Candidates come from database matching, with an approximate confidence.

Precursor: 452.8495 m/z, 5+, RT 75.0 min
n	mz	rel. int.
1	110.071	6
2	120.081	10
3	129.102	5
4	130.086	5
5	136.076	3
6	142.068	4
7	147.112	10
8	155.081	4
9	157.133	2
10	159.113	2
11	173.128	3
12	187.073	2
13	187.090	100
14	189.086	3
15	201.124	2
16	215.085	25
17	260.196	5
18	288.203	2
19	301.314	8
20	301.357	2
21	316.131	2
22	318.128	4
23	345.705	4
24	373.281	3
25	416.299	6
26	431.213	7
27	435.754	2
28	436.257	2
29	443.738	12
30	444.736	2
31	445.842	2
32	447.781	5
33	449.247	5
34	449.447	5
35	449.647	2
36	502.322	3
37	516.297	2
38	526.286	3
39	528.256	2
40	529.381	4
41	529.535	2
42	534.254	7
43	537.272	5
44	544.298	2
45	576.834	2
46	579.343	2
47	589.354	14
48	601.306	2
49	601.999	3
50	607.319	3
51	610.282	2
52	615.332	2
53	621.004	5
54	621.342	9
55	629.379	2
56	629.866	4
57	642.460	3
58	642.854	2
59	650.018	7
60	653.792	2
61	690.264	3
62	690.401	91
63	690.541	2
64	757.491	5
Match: QALSGYRLSDQFHDILIRK 0.99
Error: -0.6 ppm
Cleavages seen: 10 of 18
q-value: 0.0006
Species: Mus musculus
Explained peaks: 110.071: imm(H), 120.081: imm(F), 129.102: y1-H2O+, 130.086: y1-NH3+, 136.076: imm(Y), 147.112: y1+, 416.299: y3+, 447.781: y7++, 449.247: prec-H2O^5, 449.447: prec-NH3^5, 449.647: prec-NH3^5 isotope, 529.381: y4+, 537.272: b10-H2O++, 576.834: y9-NH3++, 601.306: b11-H2O++, 601.999: y14+++, 621.004: y15+++, 621.342: y15+++ isotope, 642.460: y5+, 642.854: y10++, 650.018: y16+++, 757.491: y6+

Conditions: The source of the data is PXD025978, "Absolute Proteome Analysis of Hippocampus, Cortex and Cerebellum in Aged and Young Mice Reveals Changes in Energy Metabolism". Sampled organism(s): Mus musculus. Recorded for this sample: strain: C57BL/10J; extract: SDS lysate, MED FASP LysC and trypsin digest. The protease here was trypsin. Recorded with HCD fragmentation (instrument: Q Exactive HF).